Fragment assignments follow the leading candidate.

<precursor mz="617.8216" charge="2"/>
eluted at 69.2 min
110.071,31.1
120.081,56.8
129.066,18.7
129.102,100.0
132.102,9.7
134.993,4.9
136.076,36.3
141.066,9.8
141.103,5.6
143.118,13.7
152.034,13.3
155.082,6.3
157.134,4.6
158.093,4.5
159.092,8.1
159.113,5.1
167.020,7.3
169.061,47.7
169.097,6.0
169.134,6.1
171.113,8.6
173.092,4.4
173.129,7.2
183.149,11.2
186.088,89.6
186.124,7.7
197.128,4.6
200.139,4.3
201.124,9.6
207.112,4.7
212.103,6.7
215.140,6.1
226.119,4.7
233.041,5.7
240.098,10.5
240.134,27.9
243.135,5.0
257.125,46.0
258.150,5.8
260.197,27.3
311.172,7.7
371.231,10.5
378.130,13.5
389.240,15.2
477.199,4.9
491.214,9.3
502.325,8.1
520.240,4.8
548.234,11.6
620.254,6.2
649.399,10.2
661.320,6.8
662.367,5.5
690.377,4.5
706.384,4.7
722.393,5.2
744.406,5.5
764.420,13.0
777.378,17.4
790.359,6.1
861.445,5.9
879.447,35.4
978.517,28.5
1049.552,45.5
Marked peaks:
186.088,b2
120.081,imm(F)
169.061,b2-NH3
257.125,b3
1049.552,y9
879.447,y7
978.517,y8
260.197,y2
389.240,y3
143.118,int(AV-CO)
378.130,int(DDF)
764.420,y6
371.231,y3-H2O
240.098,b3-NH3
649.399,y5
132.102,y1
491.214,int(DDFI)
171.113,int(AV)
502.325,y4
215.140,int(IE-CO)
861.445,y7-H2O
243.135,int(IE)
477.199,int(VDDF)
158.093,a2
Potential peptides: {"GQAVDDFIEKL": "99%"}
Chemical formula: C55H87N13O19 | Monoisotopic mass: 1233.6241 Da | Precursor mass error: +3.7 ppm | Bond coverage: 9 of 10 | Order not shown by the fragments: G1-Q2

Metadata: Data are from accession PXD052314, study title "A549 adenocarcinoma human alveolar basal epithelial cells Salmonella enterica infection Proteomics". The study covers Escherichia coli and Homo sapiens. Sample details: strain: A549; material: cells. Keep in mind that nobody digested this sample with a protease before measuring it. Tandem mass spectra were obtained on Orbitrap Exploris 480 by means of HCD fragmentation.